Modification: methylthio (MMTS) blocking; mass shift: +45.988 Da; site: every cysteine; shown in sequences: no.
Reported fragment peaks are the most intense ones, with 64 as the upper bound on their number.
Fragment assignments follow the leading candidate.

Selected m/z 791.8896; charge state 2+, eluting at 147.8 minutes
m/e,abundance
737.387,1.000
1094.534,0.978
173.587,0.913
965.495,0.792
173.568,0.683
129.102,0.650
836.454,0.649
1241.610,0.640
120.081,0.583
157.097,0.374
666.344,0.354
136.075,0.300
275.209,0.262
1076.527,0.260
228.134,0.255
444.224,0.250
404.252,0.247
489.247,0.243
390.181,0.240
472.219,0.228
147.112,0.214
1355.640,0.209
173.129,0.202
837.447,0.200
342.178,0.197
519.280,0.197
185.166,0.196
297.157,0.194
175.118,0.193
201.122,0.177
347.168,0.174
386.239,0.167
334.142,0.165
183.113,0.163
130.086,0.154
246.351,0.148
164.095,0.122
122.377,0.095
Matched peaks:
y1	147.112
y2	275.209
y3	404.252
y4	519.280
y5	666.344
y6	737.387
y7	836.454
y8	965.495
y9	1094.534
y10	1241.610
y11	1355.640
b2	157.097
b3	228.134
b4	342.178
b5	489.247
y1-NH3	130.086
y3-H2O	386.239
y9-H2O	1076.527
b5-NH3	472.219
a2	129.102
int AFD	334.142
int GANF	390.181
imm(F)	120.081
First choice: VGANFEEVAFDEKK, almost certain
Chemical formula: C71H107N17O24; Theoretical neutral mass: 1581.7675 Da; Share of listed intensity explained: 69%; Species: Mus musculus; Cleavage: one end was not made by the enzyme; Order taken from the database: V1-G2

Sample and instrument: The sample comes from Mus musculus. The sample: material: lacrimal gland; strain: BALB/c; health: healthy control; time: 38 weeks of age; extract: urea lysate, S-Trap tryptic digest. The digest was prepared with trypsin. Mass spectrometer: Orbitrap Fusion ETD. Fragmentation method: HCD.